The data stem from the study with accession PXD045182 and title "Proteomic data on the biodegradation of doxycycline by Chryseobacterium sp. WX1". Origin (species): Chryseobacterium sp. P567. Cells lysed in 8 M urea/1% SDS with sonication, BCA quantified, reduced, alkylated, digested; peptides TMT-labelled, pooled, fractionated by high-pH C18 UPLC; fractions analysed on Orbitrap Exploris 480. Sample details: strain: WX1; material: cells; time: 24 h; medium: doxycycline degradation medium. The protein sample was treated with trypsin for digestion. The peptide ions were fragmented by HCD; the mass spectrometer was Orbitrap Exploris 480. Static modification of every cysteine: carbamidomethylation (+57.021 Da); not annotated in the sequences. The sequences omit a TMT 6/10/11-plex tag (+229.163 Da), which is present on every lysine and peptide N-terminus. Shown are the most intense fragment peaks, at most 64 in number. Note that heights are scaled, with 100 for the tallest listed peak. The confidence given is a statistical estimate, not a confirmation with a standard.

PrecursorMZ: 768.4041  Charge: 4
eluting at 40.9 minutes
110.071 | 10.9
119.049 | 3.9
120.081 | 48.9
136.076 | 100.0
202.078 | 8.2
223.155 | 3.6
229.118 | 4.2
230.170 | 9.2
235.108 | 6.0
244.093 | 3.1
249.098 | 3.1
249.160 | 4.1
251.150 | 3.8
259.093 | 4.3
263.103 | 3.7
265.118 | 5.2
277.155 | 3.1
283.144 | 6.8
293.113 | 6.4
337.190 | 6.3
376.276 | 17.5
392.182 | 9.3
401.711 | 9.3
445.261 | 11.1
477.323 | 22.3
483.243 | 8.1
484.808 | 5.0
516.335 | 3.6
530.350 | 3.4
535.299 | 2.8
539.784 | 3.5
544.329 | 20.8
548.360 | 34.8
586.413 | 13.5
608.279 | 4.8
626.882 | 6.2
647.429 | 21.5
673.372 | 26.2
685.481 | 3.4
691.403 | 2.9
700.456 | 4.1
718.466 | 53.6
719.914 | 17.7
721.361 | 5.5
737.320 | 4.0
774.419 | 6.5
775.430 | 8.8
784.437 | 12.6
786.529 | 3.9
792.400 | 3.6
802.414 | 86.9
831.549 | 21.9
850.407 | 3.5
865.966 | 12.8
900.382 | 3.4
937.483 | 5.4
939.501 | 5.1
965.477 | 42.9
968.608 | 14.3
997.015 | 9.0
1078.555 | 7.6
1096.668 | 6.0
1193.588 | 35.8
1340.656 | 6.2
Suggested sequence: SQVEEYLDFYEGEGVQHIAVATK - highly likely, 90%
Chemical formula: C133[13C]8H214N30[15N]2O44
Theoretical neutral mass: 3069.5701 Da
Precursor mass error: +5.6 ppm
Matched intensity: 89%
Neutral mass: 3069.587 Da
Explained peaks:
y1 376.276
y2 477.323
y3 548.360
y4 647.429
y5 718.466
y6 831.549
y7 968.608
y7++ 484.808
y8 1096.668
y10++ 626.882
y11++ 691.403
y12++ 719.914
y13++ 784.437
y14++ 865.966
y15++ 939.501
y16++ 997.015
b2 445.261
b3 544.329
b4 673.372
b5 802.414
b6 965.477
b7 1078.555
b8 1193.588
b9 1340.656
y3-H2O 530.350
y5-H2O 700.456
y13-H2O++ 775.430
a3 516.335
a5 774.419
a6 937.483
HI-CO internal 223.155
VE internal 229.118
DF-CO internal 235.108
GEG internal 244.093
YL-CO internal 249.160
HI internal 251.150
EE internal 259.093
DF internal 263.103
EY-CO internal 265.118
YL internal 277.155
EY internal 293.113
YLD internal 392.182
immonium H 110.071
immonium F 120.081
immonium Y 136.076
tag ion 230.170